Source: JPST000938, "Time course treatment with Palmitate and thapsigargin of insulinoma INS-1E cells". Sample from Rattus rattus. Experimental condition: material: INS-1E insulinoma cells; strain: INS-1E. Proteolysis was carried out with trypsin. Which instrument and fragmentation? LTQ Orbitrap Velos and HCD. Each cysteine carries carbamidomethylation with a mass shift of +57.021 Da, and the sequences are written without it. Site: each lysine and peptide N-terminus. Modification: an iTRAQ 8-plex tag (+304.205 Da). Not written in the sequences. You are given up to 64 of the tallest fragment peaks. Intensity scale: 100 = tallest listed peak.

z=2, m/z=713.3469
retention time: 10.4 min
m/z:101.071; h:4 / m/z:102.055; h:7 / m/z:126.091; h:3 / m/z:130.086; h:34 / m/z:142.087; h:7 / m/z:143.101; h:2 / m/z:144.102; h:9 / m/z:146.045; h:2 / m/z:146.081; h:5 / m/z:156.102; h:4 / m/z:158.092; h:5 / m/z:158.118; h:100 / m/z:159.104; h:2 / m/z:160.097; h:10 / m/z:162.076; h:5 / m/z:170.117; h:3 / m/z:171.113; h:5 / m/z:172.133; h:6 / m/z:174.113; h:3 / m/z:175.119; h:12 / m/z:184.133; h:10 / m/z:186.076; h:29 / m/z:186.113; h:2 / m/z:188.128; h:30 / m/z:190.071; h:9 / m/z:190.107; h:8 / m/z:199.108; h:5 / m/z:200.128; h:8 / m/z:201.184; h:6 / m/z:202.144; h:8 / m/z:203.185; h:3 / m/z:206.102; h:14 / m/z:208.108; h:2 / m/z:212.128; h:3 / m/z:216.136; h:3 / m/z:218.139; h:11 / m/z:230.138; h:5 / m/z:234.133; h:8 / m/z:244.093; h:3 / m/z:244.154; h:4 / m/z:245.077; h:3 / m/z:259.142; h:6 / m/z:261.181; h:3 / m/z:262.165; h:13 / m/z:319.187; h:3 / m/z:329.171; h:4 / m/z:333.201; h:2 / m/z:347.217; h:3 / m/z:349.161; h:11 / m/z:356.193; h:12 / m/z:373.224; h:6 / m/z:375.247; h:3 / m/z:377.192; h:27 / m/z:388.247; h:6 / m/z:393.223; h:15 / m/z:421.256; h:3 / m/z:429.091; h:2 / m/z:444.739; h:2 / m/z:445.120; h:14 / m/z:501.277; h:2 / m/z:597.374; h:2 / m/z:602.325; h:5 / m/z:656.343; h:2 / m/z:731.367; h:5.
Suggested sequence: M[+15.9949]AGDETQPTR
Reliability: probable
PTMs: oxidation on M1 | Formula: C50[13C]7H96N17[15N]O22S | Theoretical neutral mass: 1424.6872 Da | Error: -5.6 ppm | Bonds covered: 5 of 9 | Protein: Splicing regulatory glutamine/lysine-rich protein 1 (Srek1, Q9JKL7) | Position in protein: 101-110 | Residues the ladder does not order: M1-D4, P8-T9
Matched peaks: 175.119 [y1], 373.224 [y3], 501.277 [y4], 602.325 [y5], 731.367 [y6], 158.092 [y1-NH3], 259.142 [y2-NH3], 356.193 [y3-NH3], 101.071 [Q immonium], 102.055 [E immonium]